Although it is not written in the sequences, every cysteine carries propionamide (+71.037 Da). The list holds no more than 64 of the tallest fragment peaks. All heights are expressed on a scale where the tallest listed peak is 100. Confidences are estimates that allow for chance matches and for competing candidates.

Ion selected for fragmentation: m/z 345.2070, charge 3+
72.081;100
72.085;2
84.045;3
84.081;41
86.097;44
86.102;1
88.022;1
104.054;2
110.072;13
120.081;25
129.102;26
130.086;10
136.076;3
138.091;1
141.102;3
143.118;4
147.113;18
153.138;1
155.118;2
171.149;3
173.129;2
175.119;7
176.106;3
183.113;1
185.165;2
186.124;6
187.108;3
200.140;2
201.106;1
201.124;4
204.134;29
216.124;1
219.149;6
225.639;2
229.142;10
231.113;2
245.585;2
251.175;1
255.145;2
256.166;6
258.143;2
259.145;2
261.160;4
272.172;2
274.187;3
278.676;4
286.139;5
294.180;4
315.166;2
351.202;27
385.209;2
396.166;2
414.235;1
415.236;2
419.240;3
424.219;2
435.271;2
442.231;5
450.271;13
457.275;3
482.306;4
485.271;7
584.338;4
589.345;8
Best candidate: AKDGLVVFGK
P(correct): 0.99
Calculated mass: 1032.5968 Da; Mass error: +2.3 ppm; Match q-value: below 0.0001; Source protein: Secernin-1 (SCRN1, Q12765); Organism: Homo sapiens; Neutral mass: 1032.599 Da; Stretches of unproven order: A1-K2, G4-L5
Ion assignments:
72.081;100 imm V
72.085;2 ?
84.045;3 ?
84.081;41 imm K-NH3
86.097;44 imm L/I
86.102;1 ?
88.022;1 ?
104.054;2 ?
110.072;13 ?
120.081;25 imm F
129.102;26 y1-H2O
130.086;10 y1-NH3
136.076;3 ?
138.091;1 ?
141.102;3 ?
143.118;4 ?
147.113;18 y1
153.138;1 ?
155.118;2 ?
171.149;3 ?
173.129;2 ?
175.119;7 ?
176.106;3 y3++
183.113;1 b2-NH3
185.165;2 ?
186.124;6 y2-H2O
187.108;3 y2-NH3
200.140;2 b2
201.106;1 ?
201.124;4 ?
204.134;29 y2
216.124;1 ?
219.149;6 ?
225.639;2 y4++
229.142;10 ?
231.113;2 ?
245.585;2 ?
251.175;1 ?
255.145;2 ?
256.166;6 ?
258.143;2 ?
259.145;2 ?
261.160;4 ?
272.172;2 ?
274.187;3 ?
278.676;4 ?
286.139;5 DGL internal
294.180;4 ?
315.166;2 b3
351.202;27 y3
385.209;2 DGLV internal
396.166;2 ?
414.235;1 KDGL internal
415.236;2 ?
419.240;3 ?
424.219;2 ?
435.271;2 ?
442.231;5 ?
450.271;13 y4
457.275;3 a5
482.306;4 ?
485.271;7 b5
584.338;4 b6
589.345;8 ?

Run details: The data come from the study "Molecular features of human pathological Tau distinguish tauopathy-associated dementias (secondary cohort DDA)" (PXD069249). The biological source of the sample is Homo sapiens. Pathological Tau was isolated from post-mortem brain tissue of people with different tauopathies to find disease-specific molecular features. This subset compares progressive supranuclear palsy, corticobasal degeneration and Pick's disease in one brain region (Brodmann area 39). Experimental condition: material: brain tissue, Brodmann area 39; extract: sarkosyl-insoluble fraction; clinical group: progressive supranuclear palsy. Digestion of the proteins employed trypsin. Acquired on Q Exactive HF with HCD.